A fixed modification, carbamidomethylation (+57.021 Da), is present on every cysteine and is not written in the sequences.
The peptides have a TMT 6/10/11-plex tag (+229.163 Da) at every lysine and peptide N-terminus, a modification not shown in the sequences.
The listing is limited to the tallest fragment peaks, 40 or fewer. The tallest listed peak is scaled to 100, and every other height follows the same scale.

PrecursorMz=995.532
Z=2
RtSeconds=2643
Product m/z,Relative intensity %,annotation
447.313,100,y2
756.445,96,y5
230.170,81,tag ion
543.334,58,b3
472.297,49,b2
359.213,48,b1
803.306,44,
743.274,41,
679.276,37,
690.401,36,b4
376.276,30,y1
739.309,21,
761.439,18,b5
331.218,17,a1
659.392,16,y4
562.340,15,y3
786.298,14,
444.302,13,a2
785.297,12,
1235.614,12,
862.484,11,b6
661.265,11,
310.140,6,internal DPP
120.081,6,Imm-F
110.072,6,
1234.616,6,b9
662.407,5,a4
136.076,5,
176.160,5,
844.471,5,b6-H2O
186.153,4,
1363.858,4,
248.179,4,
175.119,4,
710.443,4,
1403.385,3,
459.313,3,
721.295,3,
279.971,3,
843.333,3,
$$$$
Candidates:
1. ELAFATEQDPPDAK, 0.99
Chemical formula: C83[13C]8H142N18[15N]2O29
Monoisotopic mass: 1989.0461 Da
Explained intensity: 72%
Order not fixed by the main ion series: E7-D9

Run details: Species of origin: Mus musculus. Recorded for this sample: strain: C57BL/6 background; material: tibialis anterior muscle; health: mixed: healthy and Duchenne muscular dystrophy models; time: 80 weeks of age; multiplexed genotypes: wild type, mdx, mdx52 (3 mice each); fraction: IEF fraction 12. For digestion, trypsin was used. Note that the data were acquired on Q Exactive with HCD fragmentation.